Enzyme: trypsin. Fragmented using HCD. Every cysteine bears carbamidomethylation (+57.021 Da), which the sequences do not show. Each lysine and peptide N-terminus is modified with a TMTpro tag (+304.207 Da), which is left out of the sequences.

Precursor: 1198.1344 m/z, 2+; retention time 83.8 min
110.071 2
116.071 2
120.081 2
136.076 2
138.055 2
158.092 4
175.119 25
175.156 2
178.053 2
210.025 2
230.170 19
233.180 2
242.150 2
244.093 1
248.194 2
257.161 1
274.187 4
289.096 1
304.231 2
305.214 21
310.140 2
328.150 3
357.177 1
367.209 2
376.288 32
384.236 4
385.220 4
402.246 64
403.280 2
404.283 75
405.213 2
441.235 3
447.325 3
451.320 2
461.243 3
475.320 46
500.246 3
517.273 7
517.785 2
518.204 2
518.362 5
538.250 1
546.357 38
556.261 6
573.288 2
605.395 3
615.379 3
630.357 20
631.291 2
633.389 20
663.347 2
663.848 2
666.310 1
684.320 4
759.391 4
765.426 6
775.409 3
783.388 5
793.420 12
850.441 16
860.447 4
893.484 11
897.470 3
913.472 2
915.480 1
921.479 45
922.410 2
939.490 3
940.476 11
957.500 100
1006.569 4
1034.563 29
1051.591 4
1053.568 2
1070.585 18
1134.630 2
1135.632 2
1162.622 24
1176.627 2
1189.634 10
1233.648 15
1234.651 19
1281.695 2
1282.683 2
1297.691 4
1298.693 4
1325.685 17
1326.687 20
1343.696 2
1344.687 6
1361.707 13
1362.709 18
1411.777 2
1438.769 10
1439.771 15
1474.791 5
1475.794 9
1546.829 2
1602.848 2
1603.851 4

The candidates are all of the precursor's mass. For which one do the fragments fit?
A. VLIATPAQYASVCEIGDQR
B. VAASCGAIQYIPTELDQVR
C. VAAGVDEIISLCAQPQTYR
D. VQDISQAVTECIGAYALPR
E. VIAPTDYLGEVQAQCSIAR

Selected: B, VAASCGAIQYIPTELDQVR.

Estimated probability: 99%
Ions assigned:
| m/z | ion |
|---|---|
| 175.12 | y1 |
| 274.19 | y2 |
| 402.25 | y3 |
| 517.27 | y4 |
| 630.36 | y5 |
| 860.45 | y7 |
| 957.50 | y8 |
| 1070.59 | y9 |
| 1233.65 | y10 |
| 1361.71 | y11 |
| 1474.79 | y12 |
| 1602.85 | y14 |
| 404.28 | b1 |
| 475.32 | b2 |
| 546.36 | b3 |
| 633.39 | b4 |
| 793.42 | b5 |
| 850.44 | b6 |
| 921.48 | b7 |
| 1034.56 | b8 |
| 1162.62 | b9 |
| 1325.69 | b10 |
| 1438.77 | b11 |
| 158.09 | y1-NH3 |
| 257.16 | y2-NH3 |
| 384.24 | y3-H2O |
| 385.22 | y3-NH3 |
| 500.25 | y4-NH3 |
| 939.49 | y8-H2O |
| 940.48 | y8-NH3 |
| 1343.70 | y11-H2O |
| 1344.69 | y11-NH3 |
| 615.38 | b4-H2O |
| 775.41 | b5-H2O |
| 376.29 | a1 |
| 447.33 | a2 |
| 518.36 | a3 |
| 605.40 | a4 |
| 765.43 | a5 |
| 893.48 | a7 |
| 1006.57 | a8 |
| 1134.63 | a9 |
| 1297.69 | a10 |
| 242.15 | int. IQ |
| 244.09 | int. DQ |
| 289.10 | int. CGA |
| 310.14 | int. PTE-H2O |
| 328.15 | int. PTE |
| 357.18 | int. LDQ |
| 405.21 | int. IQY |
| 441.24 | int. IPTE |
| 556.26 | int. PTELD |
| 684.32 | int. PTELDQ |
| 136.08 | imm. Y |
| 305.21 | whole tag |
| 1135.63 | a9 iso1 |
| 1234.65 | y10 iso1 |
| 1298.69 | a10 iso1 |
| 1326.69 | b10 iso1 |
| 1362.71 | y11 iso1 |
| 1439.77 | b11 iso1 |
| 1475.79 | y12 iso1 |